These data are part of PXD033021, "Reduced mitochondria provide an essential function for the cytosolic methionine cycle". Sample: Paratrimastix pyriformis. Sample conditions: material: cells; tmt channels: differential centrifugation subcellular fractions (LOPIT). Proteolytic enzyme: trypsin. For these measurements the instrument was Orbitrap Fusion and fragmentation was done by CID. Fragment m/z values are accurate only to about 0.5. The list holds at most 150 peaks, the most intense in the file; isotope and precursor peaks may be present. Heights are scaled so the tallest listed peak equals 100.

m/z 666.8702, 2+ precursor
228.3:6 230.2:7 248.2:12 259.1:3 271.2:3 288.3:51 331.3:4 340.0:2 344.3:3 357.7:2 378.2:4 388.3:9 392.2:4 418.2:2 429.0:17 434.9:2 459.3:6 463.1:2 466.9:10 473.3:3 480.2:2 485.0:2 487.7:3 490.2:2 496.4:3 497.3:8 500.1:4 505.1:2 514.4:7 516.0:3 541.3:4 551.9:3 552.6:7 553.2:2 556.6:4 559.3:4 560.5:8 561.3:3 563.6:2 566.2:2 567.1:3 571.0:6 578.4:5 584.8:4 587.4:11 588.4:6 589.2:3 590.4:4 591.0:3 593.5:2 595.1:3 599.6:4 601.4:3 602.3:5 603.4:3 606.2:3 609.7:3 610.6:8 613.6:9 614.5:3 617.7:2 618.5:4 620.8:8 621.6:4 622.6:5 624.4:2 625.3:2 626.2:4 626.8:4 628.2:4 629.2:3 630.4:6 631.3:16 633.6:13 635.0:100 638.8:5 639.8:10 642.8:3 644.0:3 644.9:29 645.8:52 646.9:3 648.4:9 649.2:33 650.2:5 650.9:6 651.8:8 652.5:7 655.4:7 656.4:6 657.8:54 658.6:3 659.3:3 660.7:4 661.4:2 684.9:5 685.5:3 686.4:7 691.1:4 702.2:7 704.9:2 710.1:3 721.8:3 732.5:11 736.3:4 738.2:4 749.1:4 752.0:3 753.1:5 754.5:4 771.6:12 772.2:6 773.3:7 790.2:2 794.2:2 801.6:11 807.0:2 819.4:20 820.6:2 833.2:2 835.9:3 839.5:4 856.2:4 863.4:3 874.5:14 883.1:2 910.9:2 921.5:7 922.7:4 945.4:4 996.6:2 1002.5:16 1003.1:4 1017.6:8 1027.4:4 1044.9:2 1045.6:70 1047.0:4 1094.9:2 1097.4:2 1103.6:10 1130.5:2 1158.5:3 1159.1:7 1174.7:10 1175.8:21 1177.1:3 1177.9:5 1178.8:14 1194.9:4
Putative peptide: (tmt)-TGATATSPELR
Estimated confidence: 0.99
Mods: a TMT 6/10/11-plex tag on the N-terminus
Monoisotopic mass: 1331.7248 Da
Mass error: +0.8 ppm
Backbone bonds with an ion: 8 of 10
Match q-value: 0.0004
Order not shown by the fragments: P8-E9, L10-R11
Annotation:
y2 288.3
b1 331.3
b2 388.3
y8-H2O++ 429.0
b3 459.3
y4-NH3 497.3
y4 514.4
b4 560.5
y5 601.4
b5 631.3
precursor-H2O++ 657.8
b6 732.5
b7-H2O 801.6
b7 819.4
y8 874.5
y10 1002.5
b9 1045.6